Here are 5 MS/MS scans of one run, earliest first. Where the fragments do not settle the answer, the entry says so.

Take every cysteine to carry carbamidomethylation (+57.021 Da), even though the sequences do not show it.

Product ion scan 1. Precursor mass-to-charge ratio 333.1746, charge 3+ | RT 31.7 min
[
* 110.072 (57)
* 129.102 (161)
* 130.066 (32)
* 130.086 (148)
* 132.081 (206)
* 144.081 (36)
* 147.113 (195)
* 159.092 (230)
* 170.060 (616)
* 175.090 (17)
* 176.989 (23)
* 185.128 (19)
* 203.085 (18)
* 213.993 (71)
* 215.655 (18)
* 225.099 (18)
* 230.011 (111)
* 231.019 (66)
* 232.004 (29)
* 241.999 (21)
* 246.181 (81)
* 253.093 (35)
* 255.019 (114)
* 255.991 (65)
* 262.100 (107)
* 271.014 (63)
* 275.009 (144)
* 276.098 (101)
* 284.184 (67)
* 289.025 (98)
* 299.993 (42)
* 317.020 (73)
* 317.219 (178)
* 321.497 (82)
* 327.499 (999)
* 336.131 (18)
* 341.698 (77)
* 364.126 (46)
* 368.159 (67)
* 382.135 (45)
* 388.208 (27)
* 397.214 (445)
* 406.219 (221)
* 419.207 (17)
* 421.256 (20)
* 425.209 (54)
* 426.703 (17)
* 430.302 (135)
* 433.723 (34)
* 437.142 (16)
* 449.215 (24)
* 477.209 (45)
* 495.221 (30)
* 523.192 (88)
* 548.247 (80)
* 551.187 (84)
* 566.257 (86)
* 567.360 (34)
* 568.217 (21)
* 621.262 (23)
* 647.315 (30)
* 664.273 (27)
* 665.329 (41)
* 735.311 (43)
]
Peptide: WEDHLAVK
ID confidence: 99%
PTMs: none
Elemental formula: C46H68N12O13
Theoretical neutral mass: 996.5029 Da
Order not shown by the fragments: none
Peak identities:
147.113,y1
246.181,y2
317.219,y3
430.302,y4
215.655,y4++
567.360,y5
284.184,y5++
341.698,y6++
406.219,y7++
568.217,b4
129.102,y1-H2O
130.086,y1-NH3
397.214,y7-H2O++
327.499,prec-NH3+++
185.128,int(LA)
225.099,int(DH-CO)
253.093,int(DH)
364.126,int(EDH-H2O)
382.135,int(EDH)
421.256,int(HLAV)
495.221,int(EDHL)
110.072,imm(H)
159.092,imm(W)

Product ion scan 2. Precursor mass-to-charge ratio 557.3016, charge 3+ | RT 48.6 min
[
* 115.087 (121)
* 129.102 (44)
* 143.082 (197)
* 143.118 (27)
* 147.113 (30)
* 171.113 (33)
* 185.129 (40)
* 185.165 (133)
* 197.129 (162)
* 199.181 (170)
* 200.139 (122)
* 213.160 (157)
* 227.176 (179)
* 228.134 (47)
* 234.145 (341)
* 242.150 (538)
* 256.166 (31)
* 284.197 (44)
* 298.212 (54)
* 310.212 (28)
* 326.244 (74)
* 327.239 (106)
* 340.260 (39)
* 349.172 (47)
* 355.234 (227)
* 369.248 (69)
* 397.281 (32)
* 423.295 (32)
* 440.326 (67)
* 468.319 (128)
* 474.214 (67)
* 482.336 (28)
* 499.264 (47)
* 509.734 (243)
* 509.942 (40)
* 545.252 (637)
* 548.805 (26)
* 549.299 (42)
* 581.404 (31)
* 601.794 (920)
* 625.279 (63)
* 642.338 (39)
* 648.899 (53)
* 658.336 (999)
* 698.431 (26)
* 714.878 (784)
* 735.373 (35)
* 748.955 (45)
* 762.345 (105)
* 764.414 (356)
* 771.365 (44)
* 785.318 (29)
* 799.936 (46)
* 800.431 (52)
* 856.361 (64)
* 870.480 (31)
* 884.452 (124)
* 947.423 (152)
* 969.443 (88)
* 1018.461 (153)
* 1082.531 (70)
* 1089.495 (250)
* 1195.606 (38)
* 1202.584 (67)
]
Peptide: AAVLLIAAGQHFEDSK
ID confidence: 99%
PTMs: none
Elemental formula: C75H120N20O23
Theoretical neutral mass: 1668.8835 Da
Source protein: Mitogen-activated protein kinase kinase kinase 6 (MAP3K6, O95382)
Protein's organism: Homo sapiens
Order not shown by the fragments: G9-Q10, F12-E13
Peak identities:
147.113,y1
234.145,y2
349.172,y3
625.279,y5
762.345,y6
947.423,y8
474.214,y8++
1018.461,y9
509.734,y9++
1089.495,y10
545.252,y10++
1202.584,y11
601.794,y11++
658.336,y12++
714.878,y13++
764.414,y14++
509.942,y14+++
799.936,y15++
143.082,b2
242.150,b3
355.234,b4
468.319,b5
581.404,b6
129.102,y1-H2O
115.087,a2
327.239,a4
440.326,a5
143.118,int(AV-CO)
171.113,int(AV)
185.129,int(IA)
185.165,int(VL-CO)
199.181,int(LL-CO)
213.160,int(VL)
227.176,int(LL)
256.166,int(IAA)
284.197,int(AVL)
298.212,int(LIA)
326.244,int(VLL)
340.260,int(LLI)
369.248,int(LIAA)
397.281,int(AVLL)
800.431,y15++ 13C

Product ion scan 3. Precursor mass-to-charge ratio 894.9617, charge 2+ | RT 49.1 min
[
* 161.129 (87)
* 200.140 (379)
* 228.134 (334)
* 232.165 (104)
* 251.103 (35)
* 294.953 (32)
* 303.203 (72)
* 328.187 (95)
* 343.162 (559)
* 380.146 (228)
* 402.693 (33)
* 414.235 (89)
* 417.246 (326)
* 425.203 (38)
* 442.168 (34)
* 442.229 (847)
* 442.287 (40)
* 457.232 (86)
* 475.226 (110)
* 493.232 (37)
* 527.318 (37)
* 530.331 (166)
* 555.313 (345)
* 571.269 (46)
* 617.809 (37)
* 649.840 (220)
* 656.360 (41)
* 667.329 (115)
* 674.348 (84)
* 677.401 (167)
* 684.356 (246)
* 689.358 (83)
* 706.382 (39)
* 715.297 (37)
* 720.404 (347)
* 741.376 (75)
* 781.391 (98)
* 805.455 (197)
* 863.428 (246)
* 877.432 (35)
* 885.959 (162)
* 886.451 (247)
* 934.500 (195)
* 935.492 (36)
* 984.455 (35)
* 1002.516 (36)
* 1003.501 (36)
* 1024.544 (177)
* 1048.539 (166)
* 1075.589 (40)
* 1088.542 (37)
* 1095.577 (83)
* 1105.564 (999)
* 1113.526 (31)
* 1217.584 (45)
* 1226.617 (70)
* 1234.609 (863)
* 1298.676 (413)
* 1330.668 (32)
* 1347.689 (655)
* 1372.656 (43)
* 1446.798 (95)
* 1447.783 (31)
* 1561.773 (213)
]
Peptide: ARDVLEDIPYSALNGR
ID confidence: 70%
Could also be: another sequence or form 30%
Peak identities:
1105.564,y10
1234.609,y11
617.809,y11++
1347.689,y12
674.348,y12++
1561.773,y14
781.391,y14++
684.356,b6
1330.668,b12
1088.542,y10-NH3
1217.584,y11-NH3
667.329,b6-NH3
885.959,prec-H2O++
886.451,prec-NH3++
328.187,int(DVL)
457.232,int(DVLE)

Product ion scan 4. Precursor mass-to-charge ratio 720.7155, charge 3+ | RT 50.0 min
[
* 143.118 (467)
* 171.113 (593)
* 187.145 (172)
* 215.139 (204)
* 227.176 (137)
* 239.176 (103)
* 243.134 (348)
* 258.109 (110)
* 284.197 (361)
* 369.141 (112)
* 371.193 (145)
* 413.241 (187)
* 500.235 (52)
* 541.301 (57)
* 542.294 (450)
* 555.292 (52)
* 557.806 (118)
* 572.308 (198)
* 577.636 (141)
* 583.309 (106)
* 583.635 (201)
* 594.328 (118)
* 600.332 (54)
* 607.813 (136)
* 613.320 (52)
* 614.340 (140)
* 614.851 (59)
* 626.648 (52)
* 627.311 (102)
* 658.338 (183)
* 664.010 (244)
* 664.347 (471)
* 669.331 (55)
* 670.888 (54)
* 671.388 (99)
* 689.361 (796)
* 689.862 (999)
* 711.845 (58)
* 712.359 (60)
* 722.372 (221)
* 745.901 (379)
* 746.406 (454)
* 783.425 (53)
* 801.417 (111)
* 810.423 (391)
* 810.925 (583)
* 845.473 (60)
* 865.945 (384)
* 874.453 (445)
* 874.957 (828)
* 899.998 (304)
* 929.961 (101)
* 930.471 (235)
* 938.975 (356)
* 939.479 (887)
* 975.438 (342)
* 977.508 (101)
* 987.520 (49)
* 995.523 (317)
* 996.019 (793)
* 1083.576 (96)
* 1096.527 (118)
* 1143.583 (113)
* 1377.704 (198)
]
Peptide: AVLEQELPALAENLHQEQK
ID confidence: 90%
PTMs: none
Elemental formula: C94H154N26O32
Theoretical neutral mass: 2159.1222 Da
Source protein: Mitogen-activated protein kinase kinase kinase 6 (MAP3K6, O95382)
Protein's organism: Homo sapiens
Order not shown by the fragments: A1-V2, P8-L14, H15-K19
Peak identities:
669.331,y5
1377.704,y12
689.361,y12++
745.901,y13++
810.423,y14++
874.453,y15++
938.975,y16++
995.523,y17++
664.010,y17+++
171.113,b2
284.197,b3
413.241,b4
541.301,b5
783.425,b7
801.417,y14-H2O++
865.945,y15-NH3++
929.961,y16-H2O++
143.118,a2
371.193,int(LEQ)
500.235,int(LEQE)
664.347,y17+++ 13C
689.862,y12++ 13C
746.406,y13++ 13C
810.925,y14++ 13C
874.957,y15++ 13C

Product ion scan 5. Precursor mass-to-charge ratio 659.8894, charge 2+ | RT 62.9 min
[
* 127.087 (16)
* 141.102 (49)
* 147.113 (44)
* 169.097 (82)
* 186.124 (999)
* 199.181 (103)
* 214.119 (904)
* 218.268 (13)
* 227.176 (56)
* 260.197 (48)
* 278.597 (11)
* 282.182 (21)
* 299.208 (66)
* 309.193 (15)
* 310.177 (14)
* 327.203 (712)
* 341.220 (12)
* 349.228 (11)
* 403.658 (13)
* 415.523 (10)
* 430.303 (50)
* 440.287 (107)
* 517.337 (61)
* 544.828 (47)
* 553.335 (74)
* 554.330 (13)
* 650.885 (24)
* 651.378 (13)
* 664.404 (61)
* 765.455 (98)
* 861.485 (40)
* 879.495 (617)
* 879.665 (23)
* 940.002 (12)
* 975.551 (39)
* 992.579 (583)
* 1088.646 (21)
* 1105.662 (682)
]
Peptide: NVLINTFSGLLK
ID confidence: 99%
PTMs: none
Elemental formula: C61H103N15O17
Theoretical neutral mass: 1317.7656 Da
Source protein: Mitogen-activated protein kinase kinase kinase 6 (MAP3K6, O95382)
Protein's organism: Homo sapiens
Order not shown by the fragments: N1-V2, G9-L10
Peak identities:
147.113,y1
260.197,y2
430.303,y4
517.337,y5
664.404,y6
765.455,y7
879.495,y8
992.579,y9
1105.662,y10
553.335,y10++
214.119,b2
327.203,b3
440.287,b4
554.330,b5
861.485,y8-H2O
975.551,y9-NH3
1088.646,y10-NH3
544.828,y10-NH3++
309.193,b3-H2O
310.177,b3-NH3
186.124,a2
299.208,a3
650.885,prec-H2O++
651.378,prec-NH3++
199.181,int(LI-CO)
227.176,int(LI)
341.220,int(LIN)

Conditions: Organism of origin: Homo sapiens. Fragmentation by HCD.